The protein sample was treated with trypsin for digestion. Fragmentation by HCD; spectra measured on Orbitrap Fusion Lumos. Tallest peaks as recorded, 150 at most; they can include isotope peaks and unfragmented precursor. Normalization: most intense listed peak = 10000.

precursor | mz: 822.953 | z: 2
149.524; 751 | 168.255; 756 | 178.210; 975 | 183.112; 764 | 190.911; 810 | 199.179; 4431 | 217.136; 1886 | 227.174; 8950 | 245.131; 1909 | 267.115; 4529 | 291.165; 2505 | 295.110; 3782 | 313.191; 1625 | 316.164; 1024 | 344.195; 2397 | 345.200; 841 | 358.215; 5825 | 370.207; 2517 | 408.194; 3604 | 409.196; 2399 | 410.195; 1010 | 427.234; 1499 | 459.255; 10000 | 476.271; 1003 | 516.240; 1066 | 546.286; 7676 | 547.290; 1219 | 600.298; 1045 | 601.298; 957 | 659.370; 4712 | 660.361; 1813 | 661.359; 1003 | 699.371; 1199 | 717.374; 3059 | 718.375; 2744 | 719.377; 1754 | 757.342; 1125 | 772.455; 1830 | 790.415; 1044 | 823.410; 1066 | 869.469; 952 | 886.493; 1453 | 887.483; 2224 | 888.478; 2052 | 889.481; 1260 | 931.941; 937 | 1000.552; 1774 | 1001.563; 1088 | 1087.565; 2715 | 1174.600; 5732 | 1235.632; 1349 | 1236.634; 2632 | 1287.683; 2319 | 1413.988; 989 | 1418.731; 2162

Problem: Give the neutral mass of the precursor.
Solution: First m/z − 1.00728, then × 2: 1643.891 Da.

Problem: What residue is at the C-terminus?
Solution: Lysine, symbol K.

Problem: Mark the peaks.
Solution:
m/z 291.165: y3
m/z 459.255: y5
m/z 546.286: y6
m/z 659.370: y7
m/z 772.455: y8
m/z 886.493: y9
m/z 1087.565: y11
m/z 1174.600: y12
m/z 1287.683: y13
m/z 1418.731: y14
m/z 227.174: b2
m/z 358.215: b3
m/z 344.195: y4-H2O
m/z 869.469: y9-NH3
m/z 199.179: a2
m/z 217.136: internal LM-CO
m/z 245.131: internal LM
m/z 345.200: y4-H2O isotope
m/z 547.290: y6 isotope

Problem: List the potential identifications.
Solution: ILMLSSNNILSPASGK
Probability correct: 99%
Next best: none close

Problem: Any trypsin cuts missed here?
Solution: No missed cleavages.

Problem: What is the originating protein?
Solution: DNA-directed RNA polymerase subunit beta' (rpoC, A0QS66), residues 557 to 572.